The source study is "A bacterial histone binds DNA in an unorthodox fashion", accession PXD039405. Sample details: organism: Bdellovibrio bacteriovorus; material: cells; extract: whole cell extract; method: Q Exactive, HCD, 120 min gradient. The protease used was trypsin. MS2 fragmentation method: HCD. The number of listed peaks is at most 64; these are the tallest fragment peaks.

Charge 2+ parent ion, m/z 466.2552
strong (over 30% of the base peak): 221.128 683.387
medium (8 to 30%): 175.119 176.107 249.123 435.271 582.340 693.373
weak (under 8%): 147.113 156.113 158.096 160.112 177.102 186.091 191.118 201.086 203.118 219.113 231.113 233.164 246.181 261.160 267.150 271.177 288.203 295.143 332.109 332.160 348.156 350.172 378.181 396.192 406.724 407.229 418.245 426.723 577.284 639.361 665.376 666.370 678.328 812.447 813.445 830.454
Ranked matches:
* TFTFFLR - 99%
Modified residues: none
Bond coverage: 6 of 6
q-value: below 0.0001
Observed mass: 930.496 Da
Order taken from the database: none
Peak assignments: y1 (175.119), y2 (288.203), y3 (435.271), y4 (582.340), y5 (683.387), y6 (830.454), b2 (249.123), b3 (350.172), y2-NH3 (271.177), y3-NH3 (418.245), y5-H2O (665.376), y6-H2O (812.447), y6-H2O^2 (406.724), b2-H2O (231.113), b3-H2O (332.160), a2 (221.128), internal FL-CO (233.164), internal FL (261.160), internal FF-CO (267.150), internal FF (295.143), internal FTF-H2O (378.181), internal FTF (396.192)